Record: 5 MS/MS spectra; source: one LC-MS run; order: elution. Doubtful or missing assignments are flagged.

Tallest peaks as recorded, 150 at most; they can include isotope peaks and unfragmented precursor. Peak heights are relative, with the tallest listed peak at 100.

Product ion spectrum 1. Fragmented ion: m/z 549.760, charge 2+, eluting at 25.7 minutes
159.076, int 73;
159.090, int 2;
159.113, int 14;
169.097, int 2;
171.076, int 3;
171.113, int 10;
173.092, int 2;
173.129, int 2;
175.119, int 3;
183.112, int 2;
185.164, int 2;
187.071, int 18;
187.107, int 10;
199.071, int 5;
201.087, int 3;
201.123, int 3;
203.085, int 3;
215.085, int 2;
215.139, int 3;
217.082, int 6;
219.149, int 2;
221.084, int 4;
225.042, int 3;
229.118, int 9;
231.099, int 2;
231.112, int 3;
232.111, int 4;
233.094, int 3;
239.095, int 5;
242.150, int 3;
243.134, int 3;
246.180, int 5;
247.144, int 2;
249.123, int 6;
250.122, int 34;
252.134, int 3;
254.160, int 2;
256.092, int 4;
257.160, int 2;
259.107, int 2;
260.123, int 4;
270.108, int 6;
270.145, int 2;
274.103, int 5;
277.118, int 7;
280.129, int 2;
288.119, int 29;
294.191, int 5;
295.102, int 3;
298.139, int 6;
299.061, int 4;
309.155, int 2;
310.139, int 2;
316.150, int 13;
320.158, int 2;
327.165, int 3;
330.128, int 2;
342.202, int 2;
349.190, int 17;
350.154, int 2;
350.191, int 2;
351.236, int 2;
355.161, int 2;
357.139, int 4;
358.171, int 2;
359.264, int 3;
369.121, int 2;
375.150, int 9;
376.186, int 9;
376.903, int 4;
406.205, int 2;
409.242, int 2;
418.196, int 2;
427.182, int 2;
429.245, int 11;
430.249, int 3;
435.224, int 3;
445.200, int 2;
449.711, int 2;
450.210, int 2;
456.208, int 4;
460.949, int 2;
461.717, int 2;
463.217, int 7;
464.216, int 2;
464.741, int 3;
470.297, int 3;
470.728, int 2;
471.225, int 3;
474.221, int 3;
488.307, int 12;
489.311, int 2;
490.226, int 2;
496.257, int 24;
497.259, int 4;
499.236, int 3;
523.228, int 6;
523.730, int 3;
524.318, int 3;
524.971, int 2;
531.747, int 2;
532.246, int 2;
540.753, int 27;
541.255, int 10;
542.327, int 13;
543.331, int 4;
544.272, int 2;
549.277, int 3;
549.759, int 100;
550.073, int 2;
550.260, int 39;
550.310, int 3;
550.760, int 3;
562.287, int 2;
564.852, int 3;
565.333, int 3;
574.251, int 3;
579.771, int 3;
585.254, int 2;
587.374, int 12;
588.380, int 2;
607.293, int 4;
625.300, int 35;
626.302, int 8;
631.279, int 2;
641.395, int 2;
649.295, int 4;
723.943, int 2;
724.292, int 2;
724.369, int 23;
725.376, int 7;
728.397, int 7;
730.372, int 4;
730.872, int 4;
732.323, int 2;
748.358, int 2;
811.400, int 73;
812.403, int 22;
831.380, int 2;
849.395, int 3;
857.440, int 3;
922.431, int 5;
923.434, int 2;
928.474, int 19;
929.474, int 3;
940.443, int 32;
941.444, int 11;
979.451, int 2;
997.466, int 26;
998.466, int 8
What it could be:
  TGESVEFVCK, 99%
Bonds covered: 8 of 9
Marked peaks: [(159.076, "b2"), (159.113, "int(SV-28)"), (169.097, "int(SV-18)"), (187.071, "int(GE)"), (187.107, "int(SV)"), (199.071, "int(ES-18)"), (201.123, "int(VE-28)"), (203.085, "int(VC)"), (217.082, "int(ES)"), (219.149, "int(FV-28)"), (229.118, "int(VE)"), (232.111, "y2-18"), (233.094, "y2-17"), (247.144, "int(FV)"), (249.123, "int(EF-28)"), (250.122, "y2"), (256.092, "int(GES-18)"), (259.107, "int(EF-18)"), (260.123, "a3"), (270.108, "b3-18"), (274.103, "int(GES)"), (277.118, "int(EF)"), (288.119, "b3"), (298.139, "int(ESV-18)"), (316.150, "int(ESV)"), (349.190, "y3"), (350.154, "int(FVC)"), (350.191, "y3 iso1"), (357.139, "b4-18"), (375.150, "b4"), (376.186, "int(VEF)"), (406.205, "y7^2+"), (456.208, "b5-18"), (461.717, "y8-18^2+"), (463.217, "int(SVEF)"), (464.216, "int(SVEF) iso1"), (470.728, "y8^2+"), (474.221, "b5"), (490.226, "y9-18^2+"), (496.257, "y4"), (497.259, "y4 iso1"), (499.236, "y9^2+"), (540.753, "parent-18^2+"), (541.255, "parent-18^2+ iso1"), (549.759, "parent^2+"), (550.260, "parent^2+ iso1"), (550.760, "parent^2+ iso2"), (585.254, "b6-18"), (607.293, "y5-18"), (625.300, "y5"), (626.302, "y5 iso1"), (724.369, "y6"), (725.376, "y6 iso1"), (732.323, "b7-18"), (811.400, "y7"), (812.403, "y7 iso1"), (831.380, "b8-18"), (849.395, "b8"), (922.431, "y8-18"), (923.434, "y8-18 iso1"), (940.443, "y8"), (941.444, "y8 iso1"), (979.451, "y9-18"), (997.466, "y9"), (998.466, "y9 iso1")]

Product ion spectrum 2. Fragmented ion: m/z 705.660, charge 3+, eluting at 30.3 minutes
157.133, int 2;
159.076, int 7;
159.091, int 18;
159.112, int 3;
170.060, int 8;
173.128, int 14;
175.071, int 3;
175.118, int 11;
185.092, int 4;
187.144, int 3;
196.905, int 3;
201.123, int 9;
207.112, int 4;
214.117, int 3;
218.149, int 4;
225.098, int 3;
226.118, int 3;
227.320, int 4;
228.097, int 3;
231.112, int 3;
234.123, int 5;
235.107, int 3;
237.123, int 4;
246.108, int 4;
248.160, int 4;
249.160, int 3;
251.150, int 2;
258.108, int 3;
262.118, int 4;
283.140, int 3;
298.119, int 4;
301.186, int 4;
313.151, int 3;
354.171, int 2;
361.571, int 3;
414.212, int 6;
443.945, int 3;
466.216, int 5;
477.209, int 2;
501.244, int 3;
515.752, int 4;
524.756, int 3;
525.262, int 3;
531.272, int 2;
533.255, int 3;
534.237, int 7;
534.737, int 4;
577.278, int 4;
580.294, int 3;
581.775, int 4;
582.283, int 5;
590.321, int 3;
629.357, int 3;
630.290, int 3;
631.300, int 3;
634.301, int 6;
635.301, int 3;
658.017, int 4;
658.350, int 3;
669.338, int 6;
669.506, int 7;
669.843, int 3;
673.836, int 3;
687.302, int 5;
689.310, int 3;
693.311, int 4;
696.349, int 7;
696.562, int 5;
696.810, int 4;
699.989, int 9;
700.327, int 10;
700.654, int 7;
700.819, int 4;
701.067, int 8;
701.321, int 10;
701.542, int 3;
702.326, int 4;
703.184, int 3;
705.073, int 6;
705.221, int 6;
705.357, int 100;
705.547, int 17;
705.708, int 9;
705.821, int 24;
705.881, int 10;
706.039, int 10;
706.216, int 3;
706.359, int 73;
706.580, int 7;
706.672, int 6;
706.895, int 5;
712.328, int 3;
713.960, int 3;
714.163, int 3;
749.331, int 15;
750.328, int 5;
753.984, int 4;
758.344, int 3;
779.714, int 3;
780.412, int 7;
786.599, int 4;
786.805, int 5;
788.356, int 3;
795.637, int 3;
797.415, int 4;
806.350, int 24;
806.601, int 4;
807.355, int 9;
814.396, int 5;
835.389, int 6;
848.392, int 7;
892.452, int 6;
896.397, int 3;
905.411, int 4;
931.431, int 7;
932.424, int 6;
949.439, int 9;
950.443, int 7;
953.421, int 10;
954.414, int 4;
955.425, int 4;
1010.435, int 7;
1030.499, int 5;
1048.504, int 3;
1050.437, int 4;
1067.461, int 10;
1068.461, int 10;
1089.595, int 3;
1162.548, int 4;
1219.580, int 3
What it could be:
  LYHSEAFTVNFGDTE[Carbamidomethyl]EAK, 35%
  LYHSEAFTVNFGDTEE[Carbamidomethyl]AK, 35%
  other, 30%
The fragments leave the site open.
Marked peaks for the leading candidate: [(201.123, "y2-17"), (218.149, "y2"), (249.160, "a2"), (414.212, "b3"), (466.216, "b8-18^2+"), (477.209, "y8^2+"), (501.244, "b4"), (515.752, "b9-18^2+"), (524.756, "b9^2+"), (525.262, "b9^2+ iso1"), (533.255, "y4"), (534.237, "y9^2+"), (534.737, "y9^2+ iso1"), (581.775, "b10^2+"), (630.290, "b5"), (634.301, "y5"), (635.301, "y5 iso1"), (699.989, "parent-17^3+"), (700.327, "parent-17^3+ iso1"), (701.321, "b6"), (702.326, "b6 iso1"), (749.331, "y6"), (750.328, "y6 iso1"), (806.350, "y7"), (807.355, "y7 iso1"), (848.392, "b7"), (931.431, "b8-18"), (949.439, "b8"), (950.443, "b8 iso1"), (953.421, "y8"), (1030.499, "b9-18"), (1048.504, "b9"), (1050.437, "y9-17"), (1067.461, "y9"), (1068.461, "y9 iso1"), (1162.548, "b10")]

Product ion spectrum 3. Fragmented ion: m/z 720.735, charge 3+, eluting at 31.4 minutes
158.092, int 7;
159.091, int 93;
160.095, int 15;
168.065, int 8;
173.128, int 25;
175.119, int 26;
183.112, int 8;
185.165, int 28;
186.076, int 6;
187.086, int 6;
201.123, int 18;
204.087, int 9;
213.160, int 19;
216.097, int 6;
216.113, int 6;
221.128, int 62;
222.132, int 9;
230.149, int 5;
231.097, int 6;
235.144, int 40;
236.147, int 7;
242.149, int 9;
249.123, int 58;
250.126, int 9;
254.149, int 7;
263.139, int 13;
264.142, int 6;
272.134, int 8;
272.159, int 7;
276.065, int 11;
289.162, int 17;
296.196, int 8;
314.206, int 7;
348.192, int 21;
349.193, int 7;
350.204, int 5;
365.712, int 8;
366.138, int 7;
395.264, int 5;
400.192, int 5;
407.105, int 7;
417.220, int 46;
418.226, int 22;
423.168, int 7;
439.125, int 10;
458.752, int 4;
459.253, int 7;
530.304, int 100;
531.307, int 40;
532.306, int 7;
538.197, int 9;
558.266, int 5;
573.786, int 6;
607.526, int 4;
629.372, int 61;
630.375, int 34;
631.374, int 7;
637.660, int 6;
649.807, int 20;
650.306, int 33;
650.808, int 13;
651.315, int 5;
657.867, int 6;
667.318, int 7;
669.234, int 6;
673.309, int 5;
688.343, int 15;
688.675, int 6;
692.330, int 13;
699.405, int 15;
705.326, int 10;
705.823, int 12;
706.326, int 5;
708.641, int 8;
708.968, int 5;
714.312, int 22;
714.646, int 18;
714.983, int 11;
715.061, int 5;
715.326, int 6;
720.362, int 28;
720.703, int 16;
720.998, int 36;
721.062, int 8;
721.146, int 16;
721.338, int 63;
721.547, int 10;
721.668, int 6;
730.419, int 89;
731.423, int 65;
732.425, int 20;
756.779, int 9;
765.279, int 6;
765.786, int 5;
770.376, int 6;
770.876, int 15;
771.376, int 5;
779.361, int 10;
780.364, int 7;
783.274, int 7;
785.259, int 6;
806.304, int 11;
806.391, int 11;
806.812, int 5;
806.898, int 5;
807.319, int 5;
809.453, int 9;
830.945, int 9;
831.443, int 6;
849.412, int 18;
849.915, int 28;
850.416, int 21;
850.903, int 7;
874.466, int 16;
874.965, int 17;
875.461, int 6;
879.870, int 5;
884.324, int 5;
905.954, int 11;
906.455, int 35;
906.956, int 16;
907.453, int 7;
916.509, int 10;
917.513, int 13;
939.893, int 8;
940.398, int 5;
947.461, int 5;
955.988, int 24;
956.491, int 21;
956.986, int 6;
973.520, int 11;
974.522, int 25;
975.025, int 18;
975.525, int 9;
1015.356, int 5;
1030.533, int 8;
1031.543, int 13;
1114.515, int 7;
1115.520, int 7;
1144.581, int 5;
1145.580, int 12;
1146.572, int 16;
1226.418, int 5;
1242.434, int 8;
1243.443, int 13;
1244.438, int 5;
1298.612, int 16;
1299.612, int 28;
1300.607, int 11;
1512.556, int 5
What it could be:
  LVTVSSASTKGPSVFPLAPSSK, 65%
  other, 35%
Marked peaks: [(185.165, "a2"), (213.160, "b2"), (296.196, "b3-18"), (314.206, "b3"), (350.204, "y7^2+"), (395.264, "b4-18"), (657.867, "b14^2+"), (699.405, "y7"), (715.061, "parent-17^3+"), (830.945, "y17^2+"), (831.443, "y17^2+ iso1"), (874.466, "y18^2+"), (874.965, "y18^2+ iso1"), (875.461, "y18^2+ iso2"), (974.522, "y20^2+"), (975.025, "y20^2+ iso1"), (975.525, "y20^2+ iso2")]

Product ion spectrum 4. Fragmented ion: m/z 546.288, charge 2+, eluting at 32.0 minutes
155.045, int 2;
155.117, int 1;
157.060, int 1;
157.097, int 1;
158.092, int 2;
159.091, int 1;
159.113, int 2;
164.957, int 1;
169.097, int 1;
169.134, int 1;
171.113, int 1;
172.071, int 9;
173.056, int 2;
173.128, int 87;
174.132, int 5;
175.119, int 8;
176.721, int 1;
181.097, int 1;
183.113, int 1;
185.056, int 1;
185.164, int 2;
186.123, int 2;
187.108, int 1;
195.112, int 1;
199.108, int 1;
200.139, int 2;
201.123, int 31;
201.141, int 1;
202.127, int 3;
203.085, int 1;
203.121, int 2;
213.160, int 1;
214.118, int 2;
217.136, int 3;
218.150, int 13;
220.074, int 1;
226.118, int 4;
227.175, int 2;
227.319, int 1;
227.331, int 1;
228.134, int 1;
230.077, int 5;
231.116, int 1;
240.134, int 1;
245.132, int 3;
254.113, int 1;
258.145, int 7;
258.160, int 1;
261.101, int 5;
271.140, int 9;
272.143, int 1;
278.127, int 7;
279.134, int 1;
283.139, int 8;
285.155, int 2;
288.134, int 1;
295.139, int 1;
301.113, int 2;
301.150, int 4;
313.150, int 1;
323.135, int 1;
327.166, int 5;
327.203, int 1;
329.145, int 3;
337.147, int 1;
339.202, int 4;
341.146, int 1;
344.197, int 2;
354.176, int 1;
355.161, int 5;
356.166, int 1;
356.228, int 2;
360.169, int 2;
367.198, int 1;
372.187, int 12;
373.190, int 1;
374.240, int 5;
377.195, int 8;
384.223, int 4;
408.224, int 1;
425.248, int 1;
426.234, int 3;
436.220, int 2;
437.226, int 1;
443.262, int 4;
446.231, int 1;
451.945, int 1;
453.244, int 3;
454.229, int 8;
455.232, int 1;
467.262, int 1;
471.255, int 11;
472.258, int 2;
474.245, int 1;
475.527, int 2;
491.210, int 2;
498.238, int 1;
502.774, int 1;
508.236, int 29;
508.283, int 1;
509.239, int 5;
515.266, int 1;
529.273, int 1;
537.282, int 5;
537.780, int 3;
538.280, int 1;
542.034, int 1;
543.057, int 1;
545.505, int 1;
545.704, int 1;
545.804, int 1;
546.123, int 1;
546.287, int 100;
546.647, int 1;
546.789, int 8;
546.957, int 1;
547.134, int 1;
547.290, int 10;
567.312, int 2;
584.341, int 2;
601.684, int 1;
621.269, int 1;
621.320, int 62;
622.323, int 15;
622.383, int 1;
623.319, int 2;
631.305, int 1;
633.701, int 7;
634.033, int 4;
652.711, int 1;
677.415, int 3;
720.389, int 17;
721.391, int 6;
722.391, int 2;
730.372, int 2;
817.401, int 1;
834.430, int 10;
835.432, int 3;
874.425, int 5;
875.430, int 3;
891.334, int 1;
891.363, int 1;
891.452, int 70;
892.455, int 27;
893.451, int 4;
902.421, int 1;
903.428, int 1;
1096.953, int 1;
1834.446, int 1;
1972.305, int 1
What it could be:
  SLGNVIMVCR, 99%
Bonds covered: 9 of 9
Marked peaks: [(158.092, "y1-17"), (171.113, "int(LG)"), (172.071, "int(GN)"), (173.128, "a2"), (174.132, "a2 iso1"), (175.119, "y1"), (183.113, "b2-18"), (185.164, "int(VI-28)"), (186.123, "int(NV-28)"), (201.123, "b2"), (202.127, "b2 iso1"), (203.085, "int(VC)"), (203.121, "int(MV-28)"), (213.160, "int(VI)"), (214.118, "int(NV)"), (217.136, "int(IM-28)"), (231.116, "int(MV)"), (240.134, "b3-18"), (245.132, "int(IM)"), (258.145, "b3"), (261.101, "y2-17"), (271.140, "int(GNV)"), (272.143, "int(GNV) iso1"), (278.127, "y2"), (279.134, "y2 iso1"), (285.155, "int(LGN)"), (327.203, "int(NVI)"), (344.197, "int(VIM)"), (354.176, "b4-18"), (355.161, "b4-17"), (356.166, "b4-17 iso1"), (360.169, "y3-17"), (372.187, "b4"), (373.190, "b4 iso1"), (377.195, "y3"), (384.223, "int(LGNV)"), (443.262, "a5"), (446.231, "y8^2+"), (453.244, "b5-18"), (454.229, "b5-17"), (455.232, "b5-17 iso1"), (471.255, "b5"), (472.258, "b5 iso1"), (491.210, "y4-17"), (502.774, "y9^2+"), (508.236, "y4"), (509.239, "y4 iso1"), (537.282, "parent-18^2+"), (537.780, "parent-18^2+ iso1"), (538.280, "parent-18^2+ iso2"), (546.287, "parent^2+"), (546.789, "parent^2+ iso1"), (547.290, "parent^2+ iso2"), (567.312, "b6-17"), (584.341, "b6"), (621.320, "y5"), (622.323, "y5 iso1"), (720.389, "y6"), (721.391, "y6 iso1"), (722.391, "y6 iso2"), (817.401, "y7-17"), (834.430, "y7"), (835.432, "y7 iso1"), (874.425, "y8-17"), (875.430, "y8-17 iso1"), (891.452, "y8"), (892.455, "y8 iso1"), (893.451, "y8 iso2")]

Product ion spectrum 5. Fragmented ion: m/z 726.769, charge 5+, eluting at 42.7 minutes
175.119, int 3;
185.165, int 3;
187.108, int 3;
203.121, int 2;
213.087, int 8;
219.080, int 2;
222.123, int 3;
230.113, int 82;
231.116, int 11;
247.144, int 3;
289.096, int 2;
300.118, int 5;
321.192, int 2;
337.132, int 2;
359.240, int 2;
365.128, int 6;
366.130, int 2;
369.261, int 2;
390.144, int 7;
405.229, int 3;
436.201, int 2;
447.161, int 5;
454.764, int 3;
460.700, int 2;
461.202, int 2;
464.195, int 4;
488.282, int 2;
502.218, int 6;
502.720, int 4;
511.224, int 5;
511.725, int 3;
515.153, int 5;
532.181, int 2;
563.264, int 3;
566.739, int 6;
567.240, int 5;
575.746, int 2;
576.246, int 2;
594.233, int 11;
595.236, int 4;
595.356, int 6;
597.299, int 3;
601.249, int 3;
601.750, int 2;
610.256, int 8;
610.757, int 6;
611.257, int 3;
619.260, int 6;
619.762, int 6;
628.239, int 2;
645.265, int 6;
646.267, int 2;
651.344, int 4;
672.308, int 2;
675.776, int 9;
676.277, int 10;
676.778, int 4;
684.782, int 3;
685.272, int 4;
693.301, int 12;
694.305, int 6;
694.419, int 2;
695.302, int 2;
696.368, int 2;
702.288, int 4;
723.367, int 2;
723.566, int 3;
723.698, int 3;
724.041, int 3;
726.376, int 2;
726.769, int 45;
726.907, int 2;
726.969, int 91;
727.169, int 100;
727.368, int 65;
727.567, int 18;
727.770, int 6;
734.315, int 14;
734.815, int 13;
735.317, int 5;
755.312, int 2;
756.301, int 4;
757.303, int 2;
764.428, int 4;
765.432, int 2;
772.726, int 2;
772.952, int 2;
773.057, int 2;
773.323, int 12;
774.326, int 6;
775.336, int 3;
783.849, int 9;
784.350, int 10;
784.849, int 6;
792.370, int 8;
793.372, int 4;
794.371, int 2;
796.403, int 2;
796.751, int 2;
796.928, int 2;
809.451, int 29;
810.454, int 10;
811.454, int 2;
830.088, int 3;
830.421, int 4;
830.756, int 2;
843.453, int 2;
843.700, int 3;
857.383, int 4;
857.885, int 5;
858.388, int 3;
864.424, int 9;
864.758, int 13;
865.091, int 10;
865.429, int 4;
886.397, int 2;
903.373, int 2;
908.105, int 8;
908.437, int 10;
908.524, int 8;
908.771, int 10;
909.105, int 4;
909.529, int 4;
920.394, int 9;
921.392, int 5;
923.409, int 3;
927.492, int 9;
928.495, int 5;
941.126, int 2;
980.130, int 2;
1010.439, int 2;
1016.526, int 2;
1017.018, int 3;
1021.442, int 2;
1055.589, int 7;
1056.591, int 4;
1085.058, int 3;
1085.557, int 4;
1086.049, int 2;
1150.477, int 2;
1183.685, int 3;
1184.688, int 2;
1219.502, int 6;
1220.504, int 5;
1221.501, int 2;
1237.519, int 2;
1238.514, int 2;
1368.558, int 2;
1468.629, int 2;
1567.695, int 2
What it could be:
  LVRPEVDVMCTAFHDNEETFLKKYLYEIAR, 99%
Bonds covered: 20 of 29
Marked peaks: [(175.119, "y1"), (185.165, "a2"), (359.240, "y3"), (369.261, "b3"), (405.229, "b7^2+"), (454.764, "b8^2+"), (488.282, "y4"), (595.356, "b5"), (651.344, "y5"), (694.419, "b6"), (723.367, "parent-17^5+"), (723.566, "parent-17^5+ iso1"), (726.769, "parent^5+"), (726.969, "parent^5+ iso1"), (727.169, "parent^5+ iso2"), (727.368, "parent^5+ iso3"), (764.428, "y6"), (765.432, "y6 iso1"), (772.726, "y18^3+"), (772.952, "y12^2+"), (773.057, "y18^3+ iso1"), (796.403, "y19^3+"), (809.451, "b7"), (810.454, "b7 iso1"), (811.454, "b7 iso2"), (830.088, "y20^3+"), (830.421, "y20^3+ iso1"), (830.756, "y20^3+ iso2"), (864.424, "y21^3+"), (864.758, "y21^3+ iso1"), (865.091, "y21^3+ iso2"), (865.429, "y21^3+ iso3"), (908.105, "y22^3+"), (908.437, "y22^3+ iso1"), (908.524, "b8"), (908.771, "y22^3+ iso2"), (909.105, "y22^3+ iso3"), (909.529, "b8 iso1"), (927.492, "y7"), (928.495, "y7 iso1"), (941.126, "y23^3+"), (1016.526, "y16^2+"), (1055.589, "y8"), (1056.591, "y8 iso1"), (1085.058, "y17^2+"), (1085.557, "y17^2+ iso1"), (1183.685, "y9"), (1184.688, "y9 iso1")]

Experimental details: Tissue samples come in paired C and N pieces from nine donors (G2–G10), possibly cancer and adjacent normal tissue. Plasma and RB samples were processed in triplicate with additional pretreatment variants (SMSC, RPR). Experimental condition: material: plasma. Cleavage enzyme: trypsin. The data were collected using HCD fragmentation.